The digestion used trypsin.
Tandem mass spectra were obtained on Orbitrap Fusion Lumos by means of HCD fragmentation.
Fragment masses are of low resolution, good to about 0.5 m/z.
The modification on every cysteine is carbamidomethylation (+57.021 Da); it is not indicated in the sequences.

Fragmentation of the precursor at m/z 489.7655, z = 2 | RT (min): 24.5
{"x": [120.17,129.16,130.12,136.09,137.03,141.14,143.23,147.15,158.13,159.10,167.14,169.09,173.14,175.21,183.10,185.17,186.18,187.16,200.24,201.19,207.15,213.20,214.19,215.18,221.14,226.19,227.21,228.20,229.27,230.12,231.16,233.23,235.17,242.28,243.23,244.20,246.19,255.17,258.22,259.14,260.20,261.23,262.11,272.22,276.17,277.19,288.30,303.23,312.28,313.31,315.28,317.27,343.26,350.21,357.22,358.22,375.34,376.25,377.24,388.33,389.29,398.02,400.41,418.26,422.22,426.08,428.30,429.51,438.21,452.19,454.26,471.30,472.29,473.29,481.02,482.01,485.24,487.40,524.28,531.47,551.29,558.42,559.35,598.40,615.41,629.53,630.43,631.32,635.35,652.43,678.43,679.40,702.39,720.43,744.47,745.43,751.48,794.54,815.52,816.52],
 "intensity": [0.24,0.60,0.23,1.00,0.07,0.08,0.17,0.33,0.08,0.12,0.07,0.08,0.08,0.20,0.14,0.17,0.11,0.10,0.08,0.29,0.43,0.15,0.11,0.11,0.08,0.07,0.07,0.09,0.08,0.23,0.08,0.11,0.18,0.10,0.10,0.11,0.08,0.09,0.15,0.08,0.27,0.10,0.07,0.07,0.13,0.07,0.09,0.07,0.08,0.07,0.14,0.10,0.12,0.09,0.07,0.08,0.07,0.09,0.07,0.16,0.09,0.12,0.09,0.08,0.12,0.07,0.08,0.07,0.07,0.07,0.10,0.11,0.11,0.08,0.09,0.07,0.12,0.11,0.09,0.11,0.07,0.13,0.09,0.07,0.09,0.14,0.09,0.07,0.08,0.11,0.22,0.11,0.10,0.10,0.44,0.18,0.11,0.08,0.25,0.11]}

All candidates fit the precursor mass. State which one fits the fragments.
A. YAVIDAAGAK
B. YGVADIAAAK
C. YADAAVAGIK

C: YADAAVAGIK.

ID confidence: secure, 99%
Fragment ions: 147.15 (y1); 260.20 (y2); 317.27 (y3); 388.33 (y4); 487.40 (y5); 558.42 (y6); 629.53 (y7); 744.47 (y8); 815.52 (y9); 235.17 (b2); 350.21 (b3); 129.16 (y1-H2O); 242.28 (y2-H2O); 243.23 (y2-NH3); 207.15 (a2); 481.02 (precursor-H2O²⁺); 745.43 (y8 iso1); 816.52 (y9 iso1)